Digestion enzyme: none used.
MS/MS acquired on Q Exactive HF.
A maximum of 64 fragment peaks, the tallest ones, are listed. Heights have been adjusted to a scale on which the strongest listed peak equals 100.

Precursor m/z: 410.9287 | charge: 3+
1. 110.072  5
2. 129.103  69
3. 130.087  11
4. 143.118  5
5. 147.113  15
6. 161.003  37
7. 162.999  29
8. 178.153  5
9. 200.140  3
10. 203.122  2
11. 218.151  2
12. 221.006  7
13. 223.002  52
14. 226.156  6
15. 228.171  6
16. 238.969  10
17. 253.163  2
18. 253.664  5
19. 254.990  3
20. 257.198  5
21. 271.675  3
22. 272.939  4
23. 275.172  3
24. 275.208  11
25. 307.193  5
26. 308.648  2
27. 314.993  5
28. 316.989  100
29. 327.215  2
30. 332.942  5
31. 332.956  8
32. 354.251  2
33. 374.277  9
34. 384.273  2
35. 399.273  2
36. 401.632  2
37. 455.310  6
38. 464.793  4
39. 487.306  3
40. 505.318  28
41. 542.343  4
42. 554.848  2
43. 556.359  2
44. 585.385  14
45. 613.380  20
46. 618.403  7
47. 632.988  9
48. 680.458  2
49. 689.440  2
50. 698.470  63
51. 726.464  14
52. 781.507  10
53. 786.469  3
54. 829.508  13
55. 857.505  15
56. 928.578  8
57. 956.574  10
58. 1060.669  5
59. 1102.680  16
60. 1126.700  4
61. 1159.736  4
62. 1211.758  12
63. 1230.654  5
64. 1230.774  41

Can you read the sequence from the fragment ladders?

Precursor record: m/z 410.9287 | charge 3+ | neutral mass 1229.764 Da.

Reading the y ions from the C-terminus, with water plus a proton (19.018) as the start:
y1 147.113: +128.095 = K
y2 275.208: +128.095 = K
y3 374.277: +99.069 = V
y4 505.318: +131.041 = M
y5 618.403: +113.085 = L/I
y6 689.440: +71.037 = A
y 1060.669: +371.229 = an unassigned stretch
y 1159.736: +99.067 = V
From the end of the y ladder to the whole peptide (MH+): 71.04 = A

b ladder as read from the N-terminus, with a proton (1.007) as the base:
b 327.215: +326.208 = an unassigned stretch
b 455.310: +128.095 = K
b 542.343: +87.033 = S
b 613.380: +71.037 = A
b 726.464: +113.084 = L/I
b 857.505: +131.041 = M
b 956.574: +99.069 = V
Going from the last b ion to the whole peptide (MH+ minus water): 256.19 = maybe K + K

Across the two ladders, b 327.215 to the complement of y 1060.669: 156.11 = R

Calculated mass 1229.764 Da; matched peptide AVRKSAIMVKK. The steps do not tell L from I, so the letters chosen there are not shown by the ladders.

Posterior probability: 99%
Identified fragments:
  147.11 y1
  275.21 y2
  374.28 y3
  505.32 y4
  253.16 y4++
  618.40 y5
  689.44 y6
  1060.67 y9
  1159.74 y10
  327.22 b3
  455.31 b4
  542.34 b5
  271.68 b5++
  613.38 b6
  307.19 b6++
  726.46 b7
  857.51 b8
  956.57 b9
  129.10 y1-H2O
  130.09 y1-NH3
  257.20 y2-H2O
  487.31 y4-H2O
  143.12 a2
  585.39 a6
  698.47 a7
  829.51 a8
  928.58 a9
  1230.77 precursor
  384.27 internal-VRK